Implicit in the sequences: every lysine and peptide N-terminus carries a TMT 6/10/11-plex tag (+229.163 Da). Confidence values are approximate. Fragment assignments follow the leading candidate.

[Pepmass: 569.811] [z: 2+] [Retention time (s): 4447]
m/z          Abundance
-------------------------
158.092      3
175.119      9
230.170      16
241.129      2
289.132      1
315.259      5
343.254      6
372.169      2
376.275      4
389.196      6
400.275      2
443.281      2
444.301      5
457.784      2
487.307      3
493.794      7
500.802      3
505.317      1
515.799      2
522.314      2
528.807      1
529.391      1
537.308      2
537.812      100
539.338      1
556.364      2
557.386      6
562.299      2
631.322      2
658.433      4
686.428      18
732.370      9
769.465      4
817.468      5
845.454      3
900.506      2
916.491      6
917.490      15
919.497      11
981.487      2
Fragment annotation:
ion	m/z
y1-NH3+	158.092
y1+	175.119
intact tag	230.170
a1+	315.259
b1+	343.254
y3-CH4SO+	389.196
b2+	444.301
a3+	529.391
p-CH4SO++	537.812
b3+	557.386
y5-CH4SO+	631.322
a4+	658.433
b4+	686.428
y6-CH4SO+	732.370
b5+	817.468
b6-CH4SO+	900.506
ID: ITLEMM[Oxidation]R
Estimated confidence: more likely than not, 65%
Lower-ranked matches: ITLEM[Oxidation]MR [less likely, 35%]
Localization is not certain.
Protein match: Proline dehydrogenase 1, mitochondrial (slgA, Q04499)
Protein's organism: Drosophila melanogaster

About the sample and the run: Sample source (organism): Drosophila melanogaster. Sample conditions: run type: fraction series; strain: w1118; material: thorax (skeletal muscle), male; mixed conditions: age 1 week and 8 weeks; fraction: 4. The proteins underwent trypsin digestion. Instrument and fragmentation method: Orbitrap Fusion, HCD.